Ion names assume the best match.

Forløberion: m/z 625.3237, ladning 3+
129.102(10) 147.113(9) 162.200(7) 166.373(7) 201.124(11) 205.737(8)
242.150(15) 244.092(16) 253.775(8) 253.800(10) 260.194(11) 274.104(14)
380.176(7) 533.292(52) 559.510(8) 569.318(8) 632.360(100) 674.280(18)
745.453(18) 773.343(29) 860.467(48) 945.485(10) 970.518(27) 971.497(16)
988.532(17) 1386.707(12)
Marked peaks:
147.113  y(1) +K
260.194  y(2) +I
533.292  y(4) +SE[+57.0215]
632.360  y(5) +V
745.453  y(6) +I
860.467  y(7) +D
988.532  y(8) +Q
674.280  b(6)
773.343  b(7) +V
129.102  y(1)-H2O
970.518  y(8)-H2O
971.497  y(8)-NH3
242.150  internal-LQ
244.092  internal-QD
274.104  internal-SE[+57.0215]
Best candidate: MEGLQDVIQDIVSE[+57.0215]IK (0.75) or none of these (0.25)
Measured neutral mass: 1872.949 Da

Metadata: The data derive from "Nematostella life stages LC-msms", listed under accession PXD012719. The analysed material came from Nematostella vectensis. Proteolysis: trypsin. Recorded on Q Exactive. Multiply charged fragments may be listed at their singly charged m/z, since the data were charge-deconvoluted.